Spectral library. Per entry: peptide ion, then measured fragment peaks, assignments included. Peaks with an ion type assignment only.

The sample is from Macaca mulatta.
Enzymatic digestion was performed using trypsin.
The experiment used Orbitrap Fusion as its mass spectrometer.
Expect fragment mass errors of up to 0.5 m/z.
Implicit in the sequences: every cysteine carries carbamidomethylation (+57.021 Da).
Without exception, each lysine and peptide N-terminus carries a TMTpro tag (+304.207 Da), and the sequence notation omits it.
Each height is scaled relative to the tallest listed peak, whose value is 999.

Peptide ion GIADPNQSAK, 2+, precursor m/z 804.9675
362.27,23 = b1
447.36,17 = a2
451.34,51 = y1
475.30,54 = b2
522.36,38 = y2
546.35,65 = b3
609.38,64 = y3
610.29,12 = y3 iso1
661.43,965 = b4
662.50,133 = b4 iso1
737.41,30 = y4
795.96,34 = precursor-H2O++
872.44,22 = b6
930.57,13 = y6-H2O
931.53,34 = y6-NH3
948.60,999 = y6
949.57,195 = y6 iso1
1000.54,34 = b7
1001.54,11 = b7 iso1
1063.60,70 = y7
1064.62,23 = y7 iso1
1087.52,24 = b8
1134.64,79 = y8
1135.67,17 = y8 iso1
1140.57,10 = b9-H2O
1158.63,49 = b9
Estimated confidence: 99%

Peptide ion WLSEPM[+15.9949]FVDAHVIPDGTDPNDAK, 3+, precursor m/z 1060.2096
522.39,251 = y2
604.49,69 = b2
817.34,123 = b11++
820.35,152 = b4
848.46,589 = y5
849.42,119 = y5 iso1
866.88,501 = b12++
877.42,153 = y14++
923.44,719 = b13++
935.19,87 = y15++
971.92,125 = b14++
1029.51,206 = b15++
1108.52,66 = b17++
1121.54,228 = y8
1165.95,315 = b18++
1180.02,102 = y19++
1333.63,999 = y10
1334.63,224 = y10 iso1
1425.68,125 = b9
1426.49,97 = b9 iso1
1446.64,273 = y11
1447.64,114 = y11 iso1
Estimated confidence: 99%

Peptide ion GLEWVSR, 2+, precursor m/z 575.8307
175.15,33 = y1
245.13,35 = y2-NH3
362.23,57 = b1
475.37,84 = b2
547.33,887 = y4
548.30,177 = y4 iso1
566.86,957 = precursor-H2O++
604.44,999 = b3
605.42,99 = b3 iso1
676.48,56 = y5
789.53,70 = y6
790.51,339 = b4
889.57,336 = b5
890.54,75 = b5 iso1
958.65,48 = b6-H2O
976.61,192 = b6
977.53,50 = b6 iso1
Estimated confidence: 98%